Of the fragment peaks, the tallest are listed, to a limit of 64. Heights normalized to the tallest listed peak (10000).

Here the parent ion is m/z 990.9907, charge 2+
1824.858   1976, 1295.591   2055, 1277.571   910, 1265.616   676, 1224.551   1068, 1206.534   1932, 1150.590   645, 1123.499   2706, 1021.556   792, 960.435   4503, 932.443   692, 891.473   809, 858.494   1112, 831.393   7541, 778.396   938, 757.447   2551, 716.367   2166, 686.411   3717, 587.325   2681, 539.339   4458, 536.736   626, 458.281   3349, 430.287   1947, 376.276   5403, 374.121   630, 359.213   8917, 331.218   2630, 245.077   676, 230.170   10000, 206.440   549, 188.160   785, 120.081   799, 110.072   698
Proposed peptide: [+229.1629]-EVEEDEYTAFYK[+229.1629]
Estimated probability: 0.99
Modifications: a TMT 6/10/11-plex tag on the N-terminus and a TMT 6/10/11-plex tag on K12
Monoisotopic mass: 1979.9770 Da
Precursor error: -5.1 ppm
Explained intensity: 92%
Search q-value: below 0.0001
Protein: Endoplasmin (hsp90b1, Q7T3L3)
Protein positions: 349-360
Residues whose order the peaks leave open: none
Fragment annotation:
imm. F: 120.081
tag ion: 230.170
ED internal: 245.077
a1: 331.218
b1: 359.213
EED internal: 374.121
y1: 376.276
a2: 430.287
b2: 458.281
y2: 539.339
b3: 587.325
y3: 686.411
b4: 716.367
y4: 757.447
b5: 831.393
y5: 858.494
a6: 932.443
b6: 960.435
y6: 1021.556
b7: 1123.499
y7: 1150.590
b8-H2O: 1206.534
b8: 1224.551
y8: 1265.616
b9-H2O: 1277.571
b9: 1295.591

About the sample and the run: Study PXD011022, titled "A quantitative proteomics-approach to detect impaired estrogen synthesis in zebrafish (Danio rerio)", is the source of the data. The sample derives from Danio rerio. Experimental condition: material: testis; time: 21 days exposure. The peptides result from digestion with trypsin. MS instrument: Q Exactive.